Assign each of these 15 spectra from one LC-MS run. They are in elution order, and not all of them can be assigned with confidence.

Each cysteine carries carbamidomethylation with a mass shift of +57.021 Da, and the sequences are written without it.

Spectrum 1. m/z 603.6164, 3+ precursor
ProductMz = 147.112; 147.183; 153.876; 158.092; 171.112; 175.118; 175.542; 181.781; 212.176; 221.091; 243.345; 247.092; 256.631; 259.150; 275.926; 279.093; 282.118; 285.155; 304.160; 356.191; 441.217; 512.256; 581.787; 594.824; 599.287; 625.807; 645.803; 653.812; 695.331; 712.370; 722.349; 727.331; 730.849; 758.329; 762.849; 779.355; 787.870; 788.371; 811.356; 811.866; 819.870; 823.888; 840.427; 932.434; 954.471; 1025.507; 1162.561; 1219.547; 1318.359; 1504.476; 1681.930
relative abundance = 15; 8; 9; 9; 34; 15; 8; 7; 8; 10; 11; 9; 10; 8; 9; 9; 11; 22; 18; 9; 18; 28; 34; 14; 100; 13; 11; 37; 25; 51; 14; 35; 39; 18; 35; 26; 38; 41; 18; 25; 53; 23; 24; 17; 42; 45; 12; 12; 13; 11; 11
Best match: GLNAM[+15.9949]GSHANQLSAHER
Probability correct: 99%
Not ruled out: none
Mass error: -6.1 ppm
Explained intensity: 72%
From protein: Hypothetical lipoprotein (Fjoh_1638, A5FJF5)
Order not fixed by the main ion series: G1-L2, G6-S7
Annotated peaks: y1-NH3 = 158.092 | b2 = 171.112 | y1 = 175.118 | y4++ = 256.631 | internal GSH = 282.118 | b3 = 285.155 | y2 = 304.160 | b4 = 356.191 | y3 = 441.217 | y4 = 512.256 | y10++ = 581.787 | y5 = 599.287 | y12++ = 653.812 | y13-CH4SO++ = 695.331 | y6 = 712.370 | y13++ = 727.331 | y14-CH4SO++ = 730.849 | y14++ = 762.849 | y15-CH4SO++ = 787.870 | y15-CH4SO++ M+1 = 788.371 | y15-NH3++ = 811.356 | y15++ = 819.870 | y7 = 840.427 | y8 = 954.471 | y9 = 1025.507 | y10 = 1162.561

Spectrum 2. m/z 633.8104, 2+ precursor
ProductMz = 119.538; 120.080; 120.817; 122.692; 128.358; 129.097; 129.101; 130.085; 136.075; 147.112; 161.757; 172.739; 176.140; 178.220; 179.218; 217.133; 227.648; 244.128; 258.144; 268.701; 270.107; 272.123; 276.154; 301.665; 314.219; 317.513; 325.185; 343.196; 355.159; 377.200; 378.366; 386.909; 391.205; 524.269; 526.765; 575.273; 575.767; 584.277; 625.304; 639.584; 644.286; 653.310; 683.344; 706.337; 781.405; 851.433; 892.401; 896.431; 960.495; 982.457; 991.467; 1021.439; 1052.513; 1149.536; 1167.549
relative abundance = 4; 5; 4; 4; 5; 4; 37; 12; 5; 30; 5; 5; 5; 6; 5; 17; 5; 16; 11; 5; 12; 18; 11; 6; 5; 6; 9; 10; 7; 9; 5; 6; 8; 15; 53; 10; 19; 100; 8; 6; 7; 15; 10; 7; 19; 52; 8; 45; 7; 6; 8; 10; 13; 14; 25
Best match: VN[+0.9840]GVDKEFTEK
Probability correct: 99%
Not ruled out: none
Mass error: -6.1 ppm
Explained intensity: 67%
From protein: DoxX family protein (Fjoh_3499, A5FE57)
Order not fixed by the main ion series: none
Annotated peaks: imm F = 120.080 | y1-H2O = 129.101 | y1-NH3 = 130.085 | y1 = 147.112 | a3 = 244.128 | y2-H2O = 258.144 | b3 = 272.123 | y2 = 276.154 | internal VDK = 343.196 | y3 = 377.200 | y6++ = 391.205 | y4 = 524.269 | y9++ = 526.765 | y10-H2O++ = 575.273 | y10-NH3++ = 575.767 | y10++ = 584.277 | prec-NH3++ = 625.304 | y5 = 653.310 | y6 = 781.405 | y7 = 896.431 | b9 = 991.467 | y9 = 1052.513 | y10-H2O = 1149.536 | y10 = 1167.549

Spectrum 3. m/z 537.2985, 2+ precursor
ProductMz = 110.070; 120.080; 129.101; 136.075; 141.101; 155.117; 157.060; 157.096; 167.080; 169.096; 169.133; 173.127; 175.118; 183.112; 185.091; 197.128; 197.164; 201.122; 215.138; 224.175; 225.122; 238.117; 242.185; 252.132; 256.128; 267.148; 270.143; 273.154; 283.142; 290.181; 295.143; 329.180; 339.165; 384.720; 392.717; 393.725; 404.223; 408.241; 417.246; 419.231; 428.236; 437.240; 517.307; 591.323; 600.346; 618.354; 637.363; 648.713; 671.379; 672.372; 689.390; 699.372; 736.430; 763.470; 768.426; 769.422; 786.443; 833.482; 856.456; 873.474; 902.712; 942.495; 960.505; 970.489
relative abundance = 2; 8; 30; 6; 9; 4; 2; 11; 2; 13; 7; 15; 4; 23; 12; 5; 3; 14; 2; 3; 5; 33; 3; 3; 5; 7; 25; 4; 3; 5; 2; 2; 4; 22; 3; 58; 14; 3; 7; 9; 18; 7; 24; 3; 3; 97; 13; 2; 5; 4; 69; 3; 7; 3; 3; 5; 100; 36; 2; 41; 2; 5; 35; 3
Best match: LSSPATLNSR[+28.0313]
Probability correct: 55%
Not ruled out: none
Annotated peaks: internal PA-CO = 141.101 | internal SP-CO = 157.096 | internal SP-H2O = 167.080 | internal PA = 169.096 | a2 = 173.127 | b2-H2O = 183.112 | internal SP = 185.091 | internal TL-H2O = 197.128 | b2 = 201.122 | internal TL = 215.138 | internal SPA-H2O = 238.117 | internal SPA = 256.128 | b3-H2O = 270.143 | y2-NH3 = 273.154 | y2 = 290.181 | internal TLN = 329.180 | y7-H2O++ = 384.720 | y7++ = 393.725 | y3 = 404.223 | y8-H2O++ = 428.236 | y8++ = 437.240 | y4 = 517.307 | y5-H2O = 600.346 | y5 = 618.354 | y6-H2O = 671.379 | y6 = 689.390 | y7-H2O = 768.426 | y7-NH3 = 769.422 | y7 = 786.443 | y8-NH3 = 856.456 | y8 = 873.474 | y9-H2O = 942.495 | y9 = 960.505

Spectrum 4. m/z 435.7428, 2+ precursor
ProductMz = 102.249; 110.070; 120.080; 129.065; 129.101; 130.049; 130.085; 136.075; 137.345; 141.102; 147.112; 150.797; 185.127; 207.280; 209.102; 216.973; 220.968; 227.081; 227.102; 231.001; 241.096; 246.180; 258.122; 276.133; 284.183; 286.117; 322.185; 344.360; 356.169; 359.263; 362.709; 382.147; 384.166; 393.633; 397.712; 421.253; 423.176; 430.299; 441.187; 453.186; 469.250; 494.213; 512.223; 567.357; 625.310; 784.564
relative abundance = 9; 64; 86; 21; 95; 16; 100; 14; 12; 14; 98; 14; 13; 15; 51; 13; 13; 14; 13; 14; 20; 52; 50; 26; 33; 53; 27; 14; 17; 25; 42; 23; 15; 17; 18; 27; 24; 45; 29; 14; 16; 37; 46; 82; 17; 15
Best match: [+42.0106]-NFHAIVK
Probability correct: 85%
Not ruled out: none
Mass error: -5.6 ppm
Explained intensity: 74%
From protein: PAS/PAC sensor protein (Fjoh_2525, A5FGW8)
Order not fixed by the main ion series: N1-F2
Annotated peaks: imm H = 110.070 | imm F = 120.080 | a1 = 129.065 | y1-H2O = 129.101 | y1-NH3 = 130.085 | y1 = 147.112 | internal AI = 185.127 | internal HA = 209.102 | y2 = 246.180 | a2 = 276.133 | y5++ = 284.183 | b2-H2O = 286.117 | internal HAI = 322.185 | internal FHA = 356.169 | y3 = 359.263 | internal HAIV = 421.253 | b3-H2O = 423.176 | y4 = 430.299 | b3 = 441.187 | internal FHAI = 469.250 | b4-H2O = 494.213 | b4 = 512.223 | y5 = 567.357 | b5 = 625.310

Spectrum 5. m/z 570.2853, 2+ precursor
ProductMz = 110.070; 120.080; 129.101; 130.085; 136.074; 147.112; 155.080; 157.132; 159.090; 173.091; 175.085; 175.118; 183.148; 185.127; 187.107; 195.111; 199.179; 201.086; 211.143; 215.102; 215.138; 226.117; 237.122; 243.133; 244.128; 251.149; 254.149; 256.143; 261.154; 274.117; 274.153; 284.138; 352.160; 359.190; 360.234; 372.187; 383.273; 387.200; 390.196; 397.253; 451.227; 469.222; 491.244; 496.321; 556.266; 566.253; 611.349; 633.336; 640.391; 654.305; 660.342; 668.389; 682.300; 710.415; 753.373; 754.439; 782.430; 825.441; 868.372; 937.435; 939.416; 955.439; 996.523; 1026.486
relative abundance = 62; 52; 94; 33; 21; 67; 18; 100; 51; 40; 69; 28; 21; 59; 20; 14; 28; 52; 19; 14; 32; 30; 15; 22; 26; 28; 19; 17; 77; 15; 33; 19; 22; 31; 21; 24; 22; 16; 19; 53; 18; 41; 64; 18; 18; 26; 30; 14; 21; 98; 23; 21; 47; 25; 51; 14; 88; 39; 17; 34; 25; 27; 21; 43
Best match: IAW[+15.9949]VYTENK
Probability correct: 90%
Not ruled out: none
Mass error: -8.6 ppm
Explained intensity: 44%
From protein: Gamma-glutamylcyclotransferase AIG2-like domain-containing protein (Fjoh_4897, A5FA74)
Order not fixed by the main ion series: none
Annotated peaks: y1-H2O = 129.101 | y1-NH3 = 130.085 | imm Y = 136.074 | y1 = 147.112 | a2 = 157.132 | imm W = 159.090 | b2 = 185.127 | y4-H2O++ = 237.122 | y2-NH3 = 244.128 | y2 = 261.154 | y3-H2O = 372.187 | b3 = 387.200 | y3 = 390.196 | y7-H2O++ = 469.222 | y4 = 491.244 | internal W[+15.9949]VYT = 566.253 | y5 = 654.305 | y6 = 753.373 | y7-H2O = 937.435 | y7 = 955.439 | y8 = 1026.486

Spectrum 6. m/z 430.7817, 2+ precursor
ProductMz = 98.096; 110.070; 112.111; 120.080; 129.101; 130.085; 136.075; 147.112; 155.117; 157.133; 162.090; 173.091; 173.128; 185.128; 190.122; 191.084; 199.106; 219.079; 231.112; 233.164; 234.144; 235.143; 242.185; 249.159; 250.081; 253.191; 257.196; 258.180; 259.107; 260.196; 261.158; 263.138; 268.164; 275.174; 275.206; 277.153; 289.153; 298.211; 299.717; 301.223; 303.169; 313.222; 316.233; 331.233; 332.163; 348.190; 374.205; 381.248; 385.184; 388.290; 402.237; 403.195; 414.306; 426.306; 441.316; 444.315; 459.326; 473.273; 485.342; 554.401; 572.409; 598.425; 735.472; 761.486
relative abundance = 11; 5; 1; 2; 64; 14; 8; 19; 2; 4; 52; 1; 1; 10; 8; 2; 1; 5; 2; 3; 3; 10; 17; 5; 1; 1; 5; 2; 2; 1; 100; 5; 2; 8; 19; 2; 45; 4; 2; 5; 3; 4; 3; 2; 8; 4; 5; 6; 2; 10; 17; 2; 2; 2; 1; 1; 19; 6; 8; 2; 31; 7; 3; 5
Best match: no peptide assigned

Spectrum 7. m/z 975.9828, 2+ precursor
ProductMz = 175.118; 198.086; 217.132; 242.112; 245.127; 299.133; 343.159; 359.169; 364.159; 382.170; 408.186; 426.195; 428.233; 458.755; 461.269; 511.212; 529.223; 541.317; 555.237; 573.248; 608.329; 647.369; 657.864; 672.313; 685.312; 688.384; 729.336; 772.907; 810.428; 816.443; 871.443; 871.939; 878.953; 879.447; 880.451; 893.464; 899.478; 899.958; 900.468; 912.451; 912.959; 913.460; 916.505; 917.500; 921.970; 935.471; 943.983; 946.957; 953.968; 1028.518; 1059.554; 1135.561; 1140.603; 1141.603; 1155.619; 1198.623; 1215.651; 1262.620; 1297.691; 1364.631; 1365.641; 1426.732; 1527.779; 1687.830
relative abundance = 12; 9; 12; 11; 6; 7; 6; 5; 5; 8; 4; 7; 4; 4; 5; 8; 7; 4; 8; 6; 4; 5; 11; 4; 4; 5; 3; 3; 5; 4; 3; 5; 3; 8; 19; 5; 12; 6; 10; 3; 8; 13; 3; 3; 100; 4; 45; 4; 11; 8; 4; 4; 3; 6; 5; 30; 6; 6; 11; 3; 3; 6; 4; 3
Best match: [+26.0157]-TNTTEVGLEM[+15.9949]QFLNRR
Probability correct: 40%
Not ruled out: none
Annotated peaks: y1 = 175.118 | b2 = 242.112 | b3 = 343.159 | b4-H2O = 426.195 | y3-NH3 = 428.233 | y4-NH3 = 541.317 | b5-H2O = 555.237 | b5 = 573.248 | b6 = 672.313 | y5-NH3 = 688.384 | b7 = 729.336 | y6-NH3 = 816.443 | y15-CH4SO++ = 880.451 | y15++ = 912.451 | y7-CH4SO = 916.505 | prec-CH4SO++ = 943.983 | y10-CH4SO = 1215.651 | y10-NH3 = 1262.620

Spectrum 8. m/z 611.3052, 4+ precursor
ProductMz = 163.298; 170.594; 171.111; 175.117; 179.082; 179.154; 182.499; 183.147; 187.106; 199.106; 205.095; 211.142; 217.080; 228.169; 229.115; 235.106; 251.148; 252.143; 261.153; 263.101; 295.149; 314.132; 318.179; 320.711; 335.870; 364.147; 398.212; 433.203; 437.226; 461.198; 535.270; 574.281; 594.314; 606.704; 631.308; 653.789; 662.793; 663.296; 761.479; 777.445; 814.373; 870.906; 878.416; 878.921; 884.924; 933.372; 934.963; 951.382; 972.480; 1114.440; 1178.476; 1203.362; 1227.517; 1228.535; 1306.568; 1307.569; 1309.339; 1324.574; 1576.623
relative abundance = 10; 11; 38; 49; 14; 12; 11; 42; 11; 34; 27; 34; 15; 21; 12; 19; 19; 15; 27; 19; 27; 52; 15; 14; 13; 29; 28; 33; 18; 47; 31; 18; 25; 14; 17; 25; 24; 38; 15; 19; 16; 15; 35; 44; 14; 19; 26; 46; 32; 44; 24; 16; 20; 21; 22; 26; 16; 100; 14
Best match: IPTDFIGFVKPLYGN[+0.9840]EDHHNK
Probability correct: 95%
Not ruled out: none
Mass error: -4.0 ppm
Explained intensity: 55%
From protein: Glucose-6-phosphate isomerase (pgi, A5FLZ7)
Order not fixed by the main ion series: I1-P2, T3-F5, G7-K10, G14-D17, N20-K21
Annotated peaks: a2 = 183.147 | b2 = 211.142 | y2 = 261.153 | internal PTD = 314.132 | internal FIG = 318.179 | internal TDF = 364.147 | y3 = 398.212 | internal DFIG = 433.203 | internal PTDF = 461.198 | y4 = 535.270 | b5 = 574.281 | y11-H2O++ = 653.789 | y11++ = 662.793 | y11++ M+1 = 663.296 | y15++ = 878.416 | y15++ M+1 = 878.921 | y8-H2O = 933.372 | y16++ = 934.963 | y8 = 951.382 | y9 = 1114.440 | y10 = 1227.517 | y11-H2O = 1306.568 | y11-NH3 = 1307.569 | y11 = 1324.574

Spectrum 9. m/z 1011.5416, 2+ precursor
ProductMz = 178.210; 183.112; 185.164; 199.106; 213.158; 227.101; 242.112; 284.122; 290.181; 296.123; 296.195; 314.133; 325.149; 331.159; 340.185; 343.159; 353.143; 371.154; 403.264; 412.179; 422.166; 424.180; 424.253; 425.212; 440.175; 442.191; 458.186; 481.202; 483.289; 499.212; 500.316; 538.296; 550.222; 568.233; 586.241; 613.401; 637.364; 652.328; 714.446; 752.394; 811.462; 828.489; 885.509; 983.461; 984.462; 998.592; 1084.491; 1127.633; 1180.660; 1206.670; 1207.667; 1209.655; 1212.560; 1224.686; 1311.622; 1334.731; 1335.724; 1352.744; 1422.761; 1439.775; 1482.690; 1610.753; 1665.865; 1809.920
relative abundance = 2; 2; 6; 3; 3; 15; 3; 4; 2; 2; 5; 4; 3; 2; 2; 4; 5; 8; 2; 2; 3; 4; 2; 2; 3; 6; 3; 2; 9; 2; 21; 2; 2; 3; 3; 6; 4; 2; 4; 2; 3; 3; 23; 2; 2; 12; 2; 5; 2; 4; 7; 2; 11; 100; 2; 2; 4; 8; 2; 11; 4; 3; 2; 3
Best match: LVSGPESQPEIGNTLPLSR[+28.0313]
Probability correct: 90%
Not ruled out: none
Mass error: -5.3 ppm
Explained intensity: 76%
From protein: Large ribosomal subunit protein uL2 (rplB, A5FMZ7)
Order not fixed by the main ion series: L1-V2, S3-G4, P5-E6, S18-R19
Annotated peaks: a2 = 185.164 | internal PE-CO = 199.106 | b2 = 213.158 | internal PE = 227.101 | internal SGP = 242.112 | internal GPE = 284.122 | y2 = 290.181 | internal PES-H2O = 296.123 | internal PES = 314.133 | internal PEI = 340.185 | internal SGPE = 371.154 | y3 = 403.264 | internal PESQ = 442.191 | y4-NH3 = 483.289 | y4 = 500.316 | y5 = 613.401 | b7-H2O = 652.328 | y6 = 714.446 | y7-NH3 = 811.462 | y7 = 828.489 | y8 = 885.509 | y9 = 998.592 | y10 = 1127.633 | y11-H2O = 1206.670 | y11-NH3 = 1207.667 | y11 = 1224.686 | y12-H2O = 1334.731 | y12-NH3 = 1335.724 | y12 = 1352.744 | y13-NH3 = 1422.761 | y13 = 1439.775 | y15 = 1665.865 | y17 = 1809.920

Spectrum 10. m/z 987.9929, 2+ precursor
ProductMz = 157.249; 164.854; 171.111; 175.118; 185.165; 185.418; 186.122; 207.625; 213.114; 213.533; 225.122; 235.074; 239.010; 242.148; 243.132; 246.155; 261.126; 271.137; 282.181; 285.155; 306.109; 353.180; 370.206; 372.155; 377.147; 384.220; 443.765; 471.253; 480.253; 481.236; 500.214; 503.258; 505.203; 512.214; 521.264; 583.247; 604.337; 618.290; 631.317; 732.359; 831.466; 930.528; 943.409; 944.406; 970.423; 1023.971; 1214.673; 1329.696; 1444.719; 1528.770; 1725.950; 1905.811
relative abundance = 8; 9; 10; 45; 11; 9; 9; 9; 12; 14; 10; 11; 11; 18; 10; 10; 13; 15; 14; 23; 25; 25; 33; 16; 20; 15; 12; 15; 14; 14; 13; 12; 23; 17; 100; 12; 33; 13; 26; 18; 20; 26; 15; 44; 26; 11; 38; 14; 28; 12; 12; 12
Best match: GLNVM[+15.9949]N[+0.9840]DGGGIVNISTGLAR
Probability correct: 90%
Not ruled out: none
Mass error: -6.5 ppm
Explained intensity: 29%
From protein: Short-chain dehydrogenase/reductase SDR (Fjoh_4280, A5FBX9)
Order not fixed by the main ion series: G1-L2, G8-I11, N13-I14, S15-L18
Annotated peaks: b2 = 171.111 | y1 = 175.118 | internal GLA = 242.148 | y2 = 246.155 | b3 = 285.155 | b4 = 384.220 | y6 = 604.337 | y8 = 831.466 | y9 = 930.528 | y13 = 1214.673 | y14 = 1329.696 | y15 = 1444.719

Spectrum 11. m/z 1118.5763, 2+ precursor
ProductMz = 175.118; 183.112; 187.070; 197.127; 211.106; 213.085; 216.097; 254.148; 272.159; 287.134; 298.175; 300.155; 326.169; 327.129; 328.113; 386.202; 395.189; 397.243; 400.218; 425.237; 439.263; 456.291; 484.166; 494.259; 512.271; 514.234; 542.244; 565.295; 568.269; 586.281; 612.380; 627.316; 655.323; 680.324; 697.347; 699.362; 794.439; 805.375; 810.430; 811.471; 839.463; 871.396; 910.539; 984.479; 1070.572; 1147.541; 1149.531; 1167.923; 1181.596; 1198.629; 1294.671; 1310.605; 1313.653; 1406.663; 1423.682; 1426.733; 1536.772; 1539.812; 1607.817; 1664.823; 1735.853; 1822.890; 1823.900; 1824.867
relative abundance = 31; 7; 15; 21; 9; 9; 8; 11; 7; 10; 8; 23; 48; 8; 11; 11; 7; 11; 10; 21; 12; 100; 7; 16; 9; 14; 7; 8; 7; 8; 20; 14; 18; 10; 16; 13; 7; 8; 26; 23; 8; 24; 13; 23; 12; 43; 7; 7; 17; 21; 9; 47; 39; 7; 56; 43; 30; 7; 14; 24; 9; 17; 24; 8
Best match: EGIISAGAILYYLSETQHNR isolated at M+1
Probability correct: 90%
Not ruled out: none
Explained intensity: 41%
From protein: DNA mismatch repair protein MutS (mutS, A5FJ63)
Order not fixed by the main ion series: E1-G2, S14-E15, T16-N19
Annotated peaks: y1 = 175.118 | b2 = 187.070 | internal SAG = 216.097 | a3 = 272.159 | internal SAGA = 287.134 | b3 = 300.155 | y5 = 655.323 | b8 = 699.362 | b9-H2O = 794.439 | y7 = 871.396 | y8 = 984.479 | b11-H2O = 1070.572 | y9 = 1147.541 | y10 = 1310.605 | y11-NH3 = 1406.663 | y11 = 1423.682 | y12 = 1536.772 | y13 = 1607.817 | y14 = 1664.823 | y15 = 1735.853 | y16 = 1822.890 | y16 M+1 = 1823.900

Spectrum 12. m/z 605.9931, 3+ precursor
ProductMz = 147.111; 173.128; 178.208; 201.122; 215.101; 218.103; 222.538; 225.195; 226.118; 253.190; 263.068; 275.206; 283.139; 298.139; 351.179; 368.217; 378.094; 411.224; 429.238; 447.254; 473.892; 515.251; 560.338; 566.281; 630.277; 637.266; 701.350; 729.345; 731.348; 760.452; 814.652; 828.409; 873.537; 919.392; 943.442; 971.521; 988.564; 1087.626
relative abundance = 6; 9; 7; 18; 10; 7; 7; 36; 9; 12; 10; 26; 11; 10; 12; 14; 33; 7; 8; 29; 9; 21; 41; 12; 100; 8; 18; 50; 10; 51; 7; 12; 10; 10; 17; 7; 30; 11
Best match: [+26.0157]-LLDM[+15.9949]DVVDISIIGDKK
Probability correct: 90%
Not ruled out: none
Mass error: -6.9 ppm
Explained intensity: 82%
From protein: Phosphate acetyltransferase (Fjoh_3529, A5FE25)
Order not fixed by the main ion series: L1-L2, S10-I11, G13-D14
Annotated peaks: y1 = 147.111 | internal IS-CO = 173.128 | internal IS = 201.122 | internal DV = 215.101 | a2 = 225.195 | b2 = 253.190 | internal DM[+15.9949] = 263.068 | y2 = 275.206 | b3 = 368.217 | internal DM[+15.9949]D = 378.094 | y4 = 447.254 | b4 = 515.251 | y5 = 560.338 | b5-CH4SO = 566.281 | b5 = 630.277 | a6 = 701.350 | b6 = 729.345 | y7 = 760.452 | b7 = 828.409 | y8 = 873.537 | b8 = 943.442 | y9 = 988.564 | y10 = 1087.626

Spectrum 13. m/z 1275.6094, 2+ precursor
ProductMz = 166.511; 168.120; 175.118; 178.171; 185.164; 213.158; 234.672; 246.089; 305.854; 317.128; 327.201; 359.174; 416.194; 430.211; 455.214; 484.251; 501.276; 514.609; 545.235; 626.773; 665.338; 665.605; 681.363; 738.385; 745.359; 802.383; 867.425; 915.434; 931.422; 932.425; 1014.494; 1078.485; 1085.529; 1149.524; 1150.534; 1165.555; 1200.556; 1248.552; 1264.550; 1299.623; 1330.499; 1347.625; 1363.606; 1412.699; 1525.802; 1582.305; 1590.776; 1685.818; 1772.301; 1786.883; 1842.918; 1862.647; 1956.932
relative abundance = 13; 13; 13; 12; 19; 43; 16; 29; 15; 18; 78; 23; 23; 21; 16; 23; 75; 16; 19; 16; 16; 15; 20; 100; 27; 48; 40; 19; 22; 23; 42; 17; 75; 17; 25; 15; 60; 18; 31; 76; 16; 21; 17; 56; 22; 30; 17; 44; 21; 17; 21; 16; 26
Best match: VLNMADGVCLLVDAFEGPM[+15.9949]PQTR isolated at M+1
Probability correct: 95%
Not ruled out: none
Explained intensity: 71%
From protein: Large ribosomal subunit assembly factor BipA (bipA, A5FA32)
Order not fixed by the main ion series: V1-L2, M4-L11, P18-M19, P20-T22
Annotated peaks: y1 = 175.118 | a2 = 185.164 | b2 = 213.158 | internal NMA = 317.128 | b3 = 327.201 | internal LNM = 359.174 | internal LNMA = 430.211 | y4-NH3 = 484.251 | y4 = 501.276 | y6-CH4SO = 681.363 | y7-CH4SO = 738.385 | y6 = 745.359 | y7 = 802.383 | y8-CH4SO = 867.425 | y8 = 931.422 | y8 M+1 = 932.425 | y9-CH4SO = 1014.494 | y9 = 1078.485 | y10-CH4SO = 1085.529 | y10 = 1149.524 | y10 M+1 = 1150.534 | y11-CH4SO = 1200.556 | y11 = 1264.550 | y12-CH4SO = 1299.623 | y12 = 1363.606 | y13-CH4SO = 1412.699 | y15-CH4SO = 1685.818 | y18-CH4SO = 1956.932

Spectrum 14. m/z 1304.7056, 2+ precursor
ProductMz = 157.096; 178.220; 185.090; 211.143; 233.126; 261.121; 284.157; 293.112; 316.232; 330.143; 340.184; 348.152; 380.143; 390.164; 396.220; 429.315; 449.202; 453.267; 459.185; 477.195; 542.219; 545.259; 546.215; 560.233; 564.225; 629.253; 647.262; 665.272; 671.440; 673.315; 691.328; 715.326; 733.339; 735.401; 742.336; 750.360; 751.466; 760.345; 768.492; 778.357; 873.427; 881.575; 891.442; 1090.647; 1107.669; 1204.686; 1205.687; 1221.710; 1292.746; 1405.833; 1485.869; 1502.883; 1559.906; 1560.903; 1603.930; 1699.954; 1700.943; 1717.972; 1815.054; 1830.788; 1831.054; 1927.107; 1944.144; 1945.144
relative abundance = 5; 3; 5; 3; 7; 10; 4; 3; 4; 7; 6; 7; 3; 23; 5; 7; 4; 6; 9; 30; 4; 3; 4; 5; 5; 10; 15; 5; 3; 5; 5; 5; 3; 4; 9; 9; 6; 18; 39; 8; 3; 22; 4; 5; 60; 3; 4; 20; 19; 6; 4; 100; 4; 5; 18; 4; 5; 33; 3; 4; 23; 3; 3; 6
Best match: SPYESTLLNTPIANPELPLEIIR[+28.0313]
Probability correct: 90%
Not ruled out: none
Mass error: -7.4 ppm
Explained intensity: 89%
From protein: Nickel-dependent hydrogenase, large subunit (Fjoh_3907, A5FD05)
Order not fixed by the main ion series: S1-P2, P15-E16, L19-E20, I22-R23
Annotated peaks: a2 = 157.096 | b2 = 185.090 | internal PI = 211.143 | internal PY-CO = 233.126 | internal PY = 261.121 | internal YE = 293.112 | y2 = 316.232 | b3-H2O = 330.143 | internal PEL = 340.184 | b3 = 348.152 | internal YES = 380.143 | internal PYE = 390.164 | internal PIAN = 396.220 | y3 = 429.315 | a4 = 449.202 | internal ELPL = 453.267 | b4-H2O = 459.185 | b4 = 477.195 | b5-H2O = 546.215 | b5 = 564.225 | b6-H2O = 647.262 | b6 = 665.272 | y5 = 671.440 | internal PYESTL = 691.328 | a7 = 750.360 | y6-NH3 = 751.466 | b7-H2O = 760.345 | y6 = 768.492 | b7 = 778.357 | b8-H2O = 873.427 | y7 = 881.575 | b8 = 891.442 | y9-NH3 = 1090.647 | y9 = 1107.669 | y10-NH3 = 1204.686 | y10-NH3 M+1 = 1205.687 | y10 = 1221.710 | y11 = 1292.746 | y12 = 1405.833 | y13-NH3 = 1485.869 | y13 = 1502.883 | y14 = 1603.930 | y15-H2O = 1699.954 | y15-NH3 = 1700.943 | y15 = 1717.972 | y16 = 1831.054 | y17-NH3 = 1927.107 | y17 = 1944.144 | y17 M+1 = 1945.144

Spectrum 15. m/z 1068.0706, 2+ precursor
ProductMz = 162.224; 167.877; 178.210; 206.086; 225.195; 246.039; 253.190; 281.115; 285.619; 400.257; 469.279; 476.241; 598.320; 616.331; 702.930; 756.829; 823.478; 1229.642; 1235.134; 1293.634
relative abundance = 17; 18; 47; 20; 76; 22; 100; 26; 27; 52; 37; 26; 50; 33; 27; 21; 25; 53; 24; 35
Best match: [+26.0157]-LLFSEILPEM[+15.9949]FLLASQNK
Probability correct: 40%
Not ruled out: none
Annotated peaks: a2 = 225.195 | b2 = 253.190 | b3 = 400.257 | b4-H2O = 469.279 | y4 = 476.241 | b5-H2O = 598.320 | b5 = 616.331 | y11-CH4SO = 1229.642 | y11 = 1293.634

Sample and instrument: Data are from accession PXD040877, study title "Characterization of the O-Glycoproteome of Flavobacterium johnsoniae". The origin of the sample is Flavobacterium johnsoniae UW101. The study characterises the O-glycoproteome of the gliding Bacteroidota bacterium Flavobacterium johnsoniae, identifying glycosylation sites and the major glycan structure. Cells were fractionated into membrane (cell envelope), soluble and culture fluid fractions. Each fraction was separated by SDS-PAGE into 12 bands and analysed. Conditions of this sample: strain: UW101; material: soluble fraction; extract: SDS-PAGE gel bands, trypsin digest. The proteins underwent trypsin digestion. Instrument used: Orbitrap Fusion Lumos.